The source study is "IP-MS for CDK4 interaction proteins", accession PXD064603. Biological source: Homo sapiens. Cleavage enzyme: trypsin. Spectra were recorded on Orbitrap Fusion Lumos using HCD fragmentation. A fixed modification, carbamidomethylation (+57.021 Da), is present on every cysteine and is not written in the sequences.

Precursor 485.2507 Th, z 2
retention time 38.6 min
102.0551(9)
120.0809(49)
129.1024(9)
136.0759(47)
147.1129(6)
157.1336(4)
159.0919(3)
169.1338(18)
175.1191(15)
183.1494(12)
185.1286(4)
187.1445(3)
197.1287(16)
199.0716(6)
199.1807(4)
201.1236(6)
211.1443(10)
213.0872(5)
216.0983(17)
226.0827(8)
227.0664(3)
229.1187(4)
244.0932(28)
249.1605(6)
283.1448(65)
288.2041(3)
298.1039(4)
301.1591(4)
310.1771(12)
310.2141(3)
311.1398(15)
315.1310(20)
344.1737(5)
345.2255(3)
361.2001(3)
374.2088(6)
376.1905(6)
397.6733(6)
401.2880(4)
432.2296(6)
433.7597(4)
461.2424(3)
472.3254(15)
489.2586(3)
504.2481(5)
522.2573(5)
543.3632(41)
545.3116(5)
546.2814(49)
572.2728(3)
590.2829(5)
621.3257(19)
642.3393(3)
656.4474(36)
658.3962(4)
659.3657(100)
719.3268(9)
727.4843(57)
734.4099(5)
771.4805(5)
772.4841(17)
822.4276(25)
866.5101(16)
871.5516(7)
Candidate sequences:
1. FYLGQWR [near certain, 99%]
Modifications: none
Explained intensity: 43%
Bond coverage: 6 of 6
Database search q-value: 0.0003
Protein match: TM2 domain-containing protein 3 (TM2D3, Q9BRN9)
Stretches of unproven order: none
Peak labels: 120.0809 (imm(F)) | 136.0759 (imm(Y)) | 159.0919 (imm(W)) | 175.1191 (y1) | 283.1448 (a2) | 311.1398 (b2) | 344.1737 (y2-NH3) | 361.2001 (y2) | 489.2586 (y3) | 546.2814 (y4) | 642.3393 (y5-NH3) | 659.3657 (y5) | 822.4276 (y6)